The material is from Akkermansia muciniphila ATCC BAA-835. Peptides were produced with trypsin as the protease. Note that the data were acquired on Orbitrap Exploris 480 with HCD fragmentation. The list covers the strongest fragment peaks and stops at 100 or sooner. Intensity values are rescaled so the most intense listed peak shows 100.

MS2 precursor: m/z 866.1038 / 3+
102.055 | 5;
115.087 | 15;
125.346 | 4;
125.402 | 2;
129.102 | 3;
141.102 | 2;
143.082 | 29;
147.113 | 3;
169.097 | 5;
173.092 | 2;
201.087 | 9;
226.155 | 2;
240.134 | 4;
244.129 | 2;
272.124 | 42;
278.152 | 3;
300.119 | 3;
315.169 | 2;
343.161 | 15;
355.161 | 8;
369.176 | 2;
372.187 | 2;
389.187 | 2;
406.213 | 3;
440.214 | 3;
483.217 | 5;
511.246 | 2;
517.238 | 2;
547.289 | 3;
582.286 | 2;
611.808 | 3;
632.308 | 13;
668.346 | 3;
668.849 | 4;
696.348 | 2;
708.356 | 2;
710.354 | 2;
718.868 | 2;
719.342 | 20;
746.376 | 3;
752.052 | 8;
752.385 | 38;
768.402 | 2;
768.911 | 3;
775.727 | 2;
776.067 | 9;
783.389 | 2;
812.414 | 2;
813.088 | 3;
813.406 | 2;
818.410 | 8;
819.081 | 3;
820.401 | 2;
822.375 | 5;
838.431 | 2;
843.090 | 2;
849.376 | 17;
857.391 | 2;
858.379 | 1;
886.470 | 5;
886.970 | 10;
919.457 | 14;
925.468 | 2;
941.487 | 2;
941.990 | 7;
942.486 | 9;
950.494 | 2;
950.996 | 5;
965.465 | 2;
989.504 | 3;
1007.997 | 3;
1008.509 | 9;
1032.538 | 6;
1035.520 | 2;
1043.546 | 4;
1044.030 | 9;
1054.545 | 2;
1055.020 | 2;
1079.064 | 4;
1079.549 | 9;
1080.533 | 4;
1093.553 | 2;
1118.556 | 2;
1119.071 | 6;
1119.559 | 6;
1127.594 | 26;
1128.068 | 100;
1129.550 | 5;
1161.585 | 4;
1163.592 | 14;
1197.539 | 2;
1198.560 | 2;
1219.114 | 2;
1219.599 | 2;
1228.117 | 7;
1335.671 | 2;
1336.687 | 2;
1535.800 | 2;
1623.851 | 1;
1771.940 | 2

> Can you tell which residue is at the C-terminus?
K, lysine.

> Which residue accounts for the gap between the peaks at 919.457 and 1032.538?
gap=113.081; residue=leucine or isoleucine (L/I); residue mass=113.084

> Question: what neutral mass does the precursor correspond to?
From (m/z − 1.00728) × 3 we get 2595.290 Da.

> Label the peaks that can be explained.
147.113 -> y1, 278.152 -> y2, 406.213 -> y3, 632.308 -> y5, 719.342 -> y6, 818.410 -> y7, 919.457 -> y8, 1032.538 -> y9, 1161.585 -> y10, 1771.940 -> y15, 886.470 -> y15++, 950.494 -> y16++, 1007.997 -> y17++, 1043.546 -> y18++, 1079.064 -> y19++, 775.727 -> y21+++, 143.082 -> b2, 272.124 -> b3, 343.161 -> b4, 440.214 -> b5, 511.246 -> b6, 582.286 -> b7, 129.102 -> y1-H2O, 389.187 -> y3-NH3, 517.238 -> y4-H2O, 941.487 -> y16-H2O++, 941.990 -> y16-NH3++, 1118.556 -> y20-H2O++, 1119.071 -> y20-NH3++, 1219.114 -> y22-NH3++, 115.087 -> a2, 244.129 -> a3, 315.169 -> a4, 240.134 -> int. APA, 355.161 -> int. PEQ, 369.176 -> int. AEAP, 483.217 -> int. PAADQ, 102.055 -> Imm-E, 886.970 -> y15++ isotope, 942.486 -> y16-NH3++ isotope

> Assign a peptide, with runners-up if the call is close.
AAEAPAADQPKQEKEITVSPEQMK
Conf.: firm